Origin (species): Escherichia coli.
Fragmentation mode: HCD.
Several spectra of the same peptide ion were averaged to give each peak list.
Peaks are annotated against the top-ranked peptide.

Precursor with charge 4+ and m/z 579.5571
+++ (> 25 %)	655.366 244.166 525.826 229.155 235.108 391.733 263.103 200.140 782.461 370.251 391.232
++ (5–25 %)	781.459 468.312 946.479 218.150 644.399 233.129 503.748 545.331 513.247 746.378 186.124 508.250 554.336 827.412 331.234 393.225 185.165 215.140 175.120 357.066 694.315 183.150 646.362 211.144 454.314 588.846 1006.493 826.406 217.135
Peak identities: 183.150 [internal-IP-CO] | 211.144 [internal-IP] | 215.140 [internal-IT] | 244.166 [y2] | 370.251 [b6(2+)] | 468.312 [b8(2+)] | 503.748 [y8(2+)] | 525.826 [b9(2+)] | 545.331 [b10-H2O(2+)] | 554.336 [b10(2+)] | 588.846 [b11-H2O(2+)] | 646.362 [b12-H2O(2+)] | 655.366 [b12(2+)] | 746.378 [y6] | 1006.493 [y8]
Sequences that fit:
1) RRLVITPVDGSDPYEEMIPK (0.90)
Theoretical neutral mass: 2314.1991 Da; Bonds covered: 7 of 19; Source protein: DNA-directed RNA polymerase subunit beta' (rpoC, P0A8T7); Protein positions: 1173-1192; Residues the ladder does not order: R1-T6, P7-V8, S11-D12, P13-Y14, E15-I18, P19-K20